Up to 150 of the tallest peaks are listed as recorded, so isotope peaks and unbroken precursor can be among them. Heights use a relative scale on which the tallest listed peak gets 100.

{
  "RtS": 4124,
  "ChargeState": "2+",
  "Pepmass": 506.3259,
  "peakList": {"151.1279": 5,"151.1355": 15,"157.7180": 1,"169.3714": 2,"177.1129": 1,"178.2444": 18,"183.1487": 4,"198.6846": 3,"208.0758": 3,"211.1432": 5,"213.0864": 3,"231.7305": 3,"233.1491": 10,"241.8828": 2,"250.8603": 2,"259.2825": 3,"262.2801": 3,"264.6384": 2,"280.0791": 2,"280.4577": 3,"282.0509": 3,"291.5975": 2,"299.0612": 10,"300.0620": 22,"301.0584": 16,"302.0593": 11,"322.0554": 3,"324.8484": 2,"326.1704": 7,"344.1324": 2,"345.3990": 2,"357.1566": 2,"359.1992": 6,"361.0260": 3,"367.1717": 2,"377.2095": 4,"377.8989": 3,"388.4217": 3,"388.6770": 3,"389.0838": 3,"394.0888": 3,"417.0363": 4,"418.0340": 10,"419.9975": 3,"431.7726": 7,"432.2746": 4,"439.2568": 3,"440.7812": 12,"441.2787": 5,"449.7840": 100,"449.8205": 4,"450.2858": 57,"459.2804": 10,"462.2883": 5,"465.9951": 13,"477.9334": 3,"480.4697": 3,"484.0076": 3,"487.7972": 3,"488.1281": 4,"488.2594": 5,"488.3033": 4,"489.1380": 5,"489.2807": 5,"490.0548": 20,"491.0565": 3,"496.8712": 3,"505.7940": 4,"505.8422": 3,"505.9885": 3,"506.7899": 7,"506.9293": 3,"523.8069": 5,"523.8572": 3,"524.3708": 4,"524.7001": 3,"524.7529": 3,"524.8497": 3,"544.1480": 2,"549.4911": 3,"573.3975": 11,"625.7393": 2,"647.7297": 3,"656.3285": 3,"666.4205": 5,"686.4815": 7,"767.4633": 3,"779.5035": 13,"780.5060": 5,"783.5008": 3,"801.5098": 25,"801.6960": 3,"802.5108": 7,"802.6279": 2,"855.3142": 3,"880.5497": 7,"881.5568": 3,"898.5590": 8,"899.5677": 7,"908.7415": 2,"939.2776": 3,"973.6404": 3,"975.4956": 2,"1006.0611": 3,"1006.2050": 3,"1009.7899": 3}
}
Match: LPDIKVLTL, 0.95
PTMs: none
Formula: C48H86N10O13
Matched intensity: 46%
From protein: Protein phosphatase 1G (PPM1G, O15355)
Position in protein: 421-429
Organism: Homo sapiens
Precursor neutral mass: 1010.637 Da
Stretches of unproven order: K5-V6
Peaks accounted for: 183.1487 a2, 211.1432 b2, 213.0864 int. PD, 233.1491 y2, 326.1704 b3, 431.7726 b8-H2O²⁺, 432.2746 b8-H2O²⁺ 13C, 439.2568 b4, 440.7812 b8²⁺, 441.2787 b8²⁺ 13C, 449.7840 y8²⁺, 450.2858 y8²⁺ 13C, 573.3975 y5, 666.4205 b6, 686.4815 y6, 779.5035 b7, 780.5060 b7 13C, 783.5008 y7-H2O, 801.5098 y7, 802.5108 y7 13C, 880.5497 b8, 881.5568 b8 13C, 898.5590 y8, 899.5677 y8 13C

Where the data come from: The sample derives from Homo sapiens. The peptides were not produced by a protease digestion step. Dissociation method: CID.